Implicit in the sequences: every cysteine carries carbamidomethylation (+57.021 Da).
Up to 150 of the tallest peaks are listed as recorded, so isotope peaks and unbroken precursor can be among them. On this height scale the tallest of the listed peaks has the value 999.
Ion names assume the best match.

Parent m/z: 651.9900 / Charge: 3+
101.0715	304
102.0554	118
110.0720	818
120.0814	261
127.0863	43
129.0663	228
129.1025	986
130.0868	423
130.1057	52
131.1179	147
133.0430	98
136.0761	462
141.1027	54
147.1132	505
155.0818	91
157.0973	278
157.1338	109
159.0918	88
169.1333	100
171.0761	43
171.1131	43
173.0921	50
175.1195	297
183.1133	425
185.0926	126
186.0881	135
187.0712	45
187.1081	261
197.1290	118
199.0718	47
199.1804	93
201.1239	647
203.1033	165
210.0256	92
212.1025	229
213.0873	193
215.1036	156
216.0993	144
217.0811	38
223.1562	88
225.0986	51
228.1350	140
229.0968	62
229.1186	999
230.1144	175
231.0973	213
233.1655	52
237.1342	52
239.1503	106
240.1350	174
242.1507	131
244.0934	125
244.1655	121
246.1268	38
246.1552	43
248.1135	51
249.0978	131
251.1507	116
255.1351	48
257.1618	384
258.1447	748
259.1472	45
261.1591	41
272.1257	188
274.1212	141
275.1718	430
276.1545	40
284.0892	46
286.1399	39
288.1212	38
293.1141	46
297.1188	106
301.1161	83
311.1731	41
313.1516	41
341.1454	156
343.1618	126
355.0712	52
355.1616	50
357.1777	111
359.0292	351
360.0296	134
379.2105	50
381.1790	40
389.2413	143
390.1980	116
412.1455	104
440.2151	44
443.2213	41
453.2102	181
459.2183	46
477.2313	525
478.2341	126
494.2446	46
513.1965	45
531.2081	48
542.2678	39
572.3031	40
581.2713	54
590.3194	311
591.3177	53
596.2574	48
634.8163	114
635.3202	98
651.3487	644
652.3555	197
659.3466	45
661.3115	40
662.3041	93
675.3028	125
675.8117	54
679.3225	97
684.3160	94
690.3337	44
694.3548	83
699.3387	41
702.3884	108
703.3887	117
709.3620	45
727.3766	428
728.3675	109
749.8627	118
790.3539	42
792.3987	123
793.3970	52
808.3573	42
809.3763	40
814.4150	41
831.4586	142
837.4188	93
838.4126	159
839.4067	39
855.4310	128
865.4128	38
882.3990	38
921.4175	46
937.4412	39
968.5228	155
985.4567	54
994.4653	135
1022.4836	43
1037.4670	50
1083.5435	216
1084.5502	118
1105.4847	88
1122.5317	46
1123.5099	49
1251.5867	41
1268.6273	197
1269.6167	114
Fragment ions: b2 at 229.1186, y1-H2O at 129.1025, imm H at 110.0720, y2-NH3 at 258.1447, a2 at 201.1239, y4 at 477.2313, y1 at 147.1132, y2 at 275.1718, y6 at 727.3766, y1-NH3 at 130.0868, y2-H2O at 257.1618, y5 at 590.3194, imm Q at 101.0715, y9 at 1083.5435, y11 at 1268.6273, internal-DVG at 272.1257, internal-HISN[+0.9840] at 453.2102, y4-H2O++ at 230.1144, y7-NH3 at 838.4126, y8 at 968.5228, internal-VGA at 228.1350, y7 at 855.4310, internal-DVGA at 343.1618, y4 iso1 at 478.2341, y9 iso1 at 1084.5502, y13++ at 749.8627, imm E at 102.0554, y3 at 390.1980, y11++ at 634.8163, internal-QDL at 357.1777, y11++ iso1 at 635.3202, y7-H2O at 837.4188, internal-GQD at 301.1161, y5 iso1 at 591.3177, y1-H2O iso1 at 130.1057, internal-LQH at 379.2105, y4-H2O at 459.2183, y6-H2O at 709.3620, y2-NH3 iso1 at 259.1472, y12-H2O++ at 690.3337, y12++ at 699.3387, y5-H2O at 572.3031, internal-TEG at 288.1212
Call: LDVGATEGQDLQHISN[+0.9840]QK
Match probability: 99%
Modified residues: deamidation on N16
Elemental formula: C81H132N24O32
Precursor error: +2.2 ppm
Explained intensity: 49%
From protein: Aspartate-rich protein 1 (DRICH1, Q6PGQ1)

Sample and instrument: The sample derives from Homo sapiens. The sample: material: ejaculated spermatozoa. The protease used was trypsin. Precursors were fragmented using HCD.